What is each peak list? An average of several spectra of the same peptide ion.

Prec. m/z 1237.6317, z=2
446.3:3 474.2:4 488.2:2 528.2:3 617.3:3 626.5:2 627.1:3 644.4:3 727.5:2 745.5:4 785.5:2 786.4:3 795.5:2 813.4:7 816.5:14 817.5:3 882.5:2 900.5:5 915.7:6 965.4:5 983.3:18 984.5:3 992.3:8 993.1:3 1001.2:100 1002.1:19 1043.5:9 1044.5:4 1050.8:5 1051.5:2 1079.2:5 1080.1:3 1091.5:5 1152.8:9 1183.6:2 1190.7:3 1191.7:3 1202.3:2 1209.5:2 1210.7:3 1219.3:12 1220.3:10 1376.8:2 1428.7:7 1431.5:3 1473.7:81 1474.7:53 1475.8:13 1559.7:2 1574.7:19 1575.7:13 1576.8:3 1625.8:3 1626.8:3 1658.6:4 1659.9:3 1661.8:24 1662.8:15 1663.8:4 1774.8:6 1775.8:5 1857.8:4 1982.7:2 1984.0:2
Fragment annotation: {"488.2": "y4", "617.3": "y5", "816.5": "y7", "1043.5": "y9", "1190.7": "y10", "1473.7": "y13", "1574.7": "y14", "1661.8": "y15", "1774.8": "y16", "1001.2": "y18^2", "1079.2": "y20^2", "1152.8": "y21^2", "474.2": "b5", "813.4": "b8", "900.5": "b9", "1559.7": "b15", "1857.8": "b18", "1984.0": "y18-NH3", "795.5": "b8-H2O", "882.5": "b9-H2O", "1209.5": "b12-H2O", "446.3": "a5", "785.5": "a8", "817.5": "y7 iso1", "1044.5": "y9 iso1", "1191.7": "y10 iso1", "1474.7": "y13 iso1", "1575.7": "y14 iso1", "1662.8": "y15 iso1", "1775.8": "y16 iso1"}
Best candidate: GLFGVPELSTPEGFQVAQEEALR [0.99]
PTMs: none; Molecular formula: C111H172N28O36; Protein match: Mitochondrial intermediate peptidase (Mipep, Q01992); Organism: Rattus norvegicus; Residues the ladder does not order: G1-L2, G4-V5, P6-E7, P11-G13, A17-Q18, E20-R23

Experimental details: Origin (species): Rattus norvegicus. The spectra were recorded with CID fragmentation. MS2 resolution: low (0.5 m/z tolerance).